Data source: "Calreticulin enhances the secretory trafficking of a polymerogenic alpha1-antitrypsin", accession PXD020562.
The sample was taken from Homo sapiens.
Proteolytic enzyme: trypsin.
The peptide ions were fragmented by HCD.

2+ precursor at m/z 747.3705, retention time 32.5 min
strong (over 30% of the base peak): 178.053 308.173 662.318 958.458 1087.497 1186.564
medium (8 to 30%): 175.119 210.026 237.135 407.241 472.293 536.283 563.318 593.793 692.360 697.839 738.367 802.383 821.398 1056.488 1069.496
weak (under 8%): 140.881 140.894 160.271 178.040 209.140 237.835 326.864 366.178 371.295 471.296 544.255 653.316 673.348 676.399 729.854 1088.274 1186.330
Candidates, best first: {"VAHVEHEETLSSR": 0.99}
Theoretical neutral mass: 1492.7270 Da
Share of listed intensity explained: 76%
Bond coverage: 9 of 12
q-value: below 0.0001
Taxon: Homo sapiens
Neutral mass: 1492.726 Da
Residues the ladder does not order: T9-S12
Ions assigned: 175.119 is y1, 209.140 is int. HV-CO, 237.135 is int. HV, 308.173 is b3, 366.178 is int. HVE, 407.241 is b4, 536.283 is b5, 544.255 is y9++, 563.318 is y5, 593.793 is y10++, 653.316 is y11-H2O++, 662.318 is y11++, 673.348 is b6, 692.360 is y6, 697.839 is y12++, 738.367 is parent-H2O++, 802.383 is b7, 821.398 is y7, 958.458 is y8, 1069.496 is y9-H2O, 1087.497 is y9, 1186.564 is y10